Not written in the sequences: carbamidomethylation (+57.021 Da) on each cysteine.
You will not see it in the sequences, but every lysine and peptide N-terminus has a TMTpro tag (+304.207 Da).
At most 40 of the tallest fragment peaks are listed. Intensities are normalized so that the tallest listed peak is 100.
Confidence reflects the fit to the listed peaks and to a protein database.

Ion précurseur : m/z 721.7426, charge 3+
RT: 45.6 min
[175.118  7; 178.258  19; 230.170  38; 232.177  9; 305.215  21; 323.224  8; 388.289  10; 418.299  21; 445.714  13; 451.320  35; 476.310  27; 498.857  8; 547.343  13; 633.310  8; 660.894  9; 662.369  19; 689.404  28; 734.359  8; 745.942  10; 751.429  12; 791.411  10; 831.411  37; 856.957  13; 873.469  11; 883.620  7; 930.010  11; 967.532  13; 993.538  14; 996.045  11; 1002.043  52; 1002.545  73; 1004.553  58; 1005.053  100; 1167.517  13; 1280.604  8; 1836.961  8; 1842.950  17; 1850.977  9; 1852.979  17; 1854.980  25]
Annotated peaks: 451.320 (y1) | 305.215 (tag ion) | 418.299 (b1) | 662.369 (b3) | 1167.517 (b7) | 856.957 (b9++) | 547.343 (b2) | 751.429 (y7++) | 873.469 (y9++) | 791.411 (b4) | 1280.604 (b8) | 498.857 (y3++) | 883.620 (y2)
Possible peptides:
- LEDECSELKK (almost certain, 99%)
Mods: only the fixed ones
Calculated mass: 2162.2075 Da
Precursor mass error: -0.7 ppm
Share of listed intensity explained: 23%
Cleavages seen: 7 of 9
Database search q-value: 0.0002
Residues whose order the peaks leave open: C5-E7

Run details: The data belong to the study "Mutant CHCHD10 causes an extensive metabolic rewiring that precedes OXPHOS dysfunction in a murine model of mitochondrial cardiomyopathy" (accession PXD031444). This one is from Mus musculus. Peptides were generated by digestion with trypsin. Spectra were acquired by HCD fragmentation; the instrument was Orbitrap Fusion Lumos.